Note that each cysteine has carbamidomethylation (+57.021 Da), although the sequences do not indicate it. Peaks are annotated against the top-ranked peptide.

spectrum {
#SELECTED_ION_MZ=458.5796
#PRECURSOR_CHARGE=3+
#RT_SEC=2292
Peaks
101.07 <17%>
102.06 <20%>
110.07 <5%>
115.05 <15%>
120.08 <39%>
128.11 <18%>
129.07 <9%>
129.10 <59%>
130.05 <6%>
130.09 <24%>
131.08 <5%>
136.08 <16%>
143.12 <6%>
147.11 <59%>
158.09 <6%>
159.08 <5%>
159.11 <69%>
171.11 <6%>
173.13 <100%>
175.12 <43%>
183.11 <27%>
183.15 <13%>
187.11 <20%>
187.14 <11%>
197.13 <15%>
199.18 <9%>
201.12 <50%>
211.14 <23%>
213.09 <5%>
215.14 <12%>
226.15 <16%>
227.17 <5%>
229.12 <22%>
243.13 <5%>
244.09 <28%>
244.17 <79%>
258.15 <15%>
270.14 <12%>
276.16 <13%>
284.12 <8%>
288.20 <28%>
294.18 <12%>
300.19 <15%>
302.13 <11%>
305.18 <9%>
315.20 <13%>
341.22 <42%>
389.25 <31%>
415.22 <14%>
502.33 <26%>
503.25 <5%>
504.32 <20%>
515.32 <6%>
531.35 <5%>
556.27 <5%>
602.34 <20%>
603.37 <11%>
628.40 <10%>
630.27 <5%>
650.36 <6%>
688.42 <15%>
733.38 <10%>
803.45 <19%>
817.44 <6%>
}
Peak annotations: 102.06: imm. E, 129.10: y1-H2O, 130.09: y1-NH3, 147.11: y1, 173.13: a2, 183.11: b2-H2O, 201.12: b2, 226.15: y2-H2O, 244.09: int GGE, 244.17: y2, 258.15: b3, 315.20: y3, 515.32: y5, 602.34: y6, 817.44: y9
Sequences that fit:
  TVGGEIGSASSLAPK (99%)
Modified residues: none
Chemical formula: C58H100N16O22
Calculated monoisotopic mass: 1372.7198 Da
Mass error: -2.1 ppm
Matched intensity: 41%
Cleavages seen: 8 of 14
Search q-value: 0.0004
Source protein: 60S ribosomal protein L12 (PTTT1_LOCUS18237, A0A8J9TB18)
Probable second peptide in the scan: LDSVLLEK/2 at m/z 458.77, with 229.12: b2, 276.16: y2, 415.22: b4, 502.33: y4, 688.42: y6, 803.45: y7

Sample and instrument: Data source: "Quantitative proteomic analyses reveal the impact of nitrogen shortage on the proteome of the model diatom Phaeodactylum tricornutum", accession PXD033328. The specimen is from Phaeodactylum tricornutum. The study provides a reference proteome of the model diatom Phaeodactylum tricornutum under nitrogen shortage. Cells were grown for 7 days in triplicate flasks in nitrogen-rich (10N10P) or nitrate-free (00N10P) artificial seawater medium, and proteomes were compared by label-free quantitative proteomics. Experimental condition: strain: Pt1 CCMP2561; material: cells; time: 7 days. Digested with trypsin. Setup: Q Exactive HF, HCD.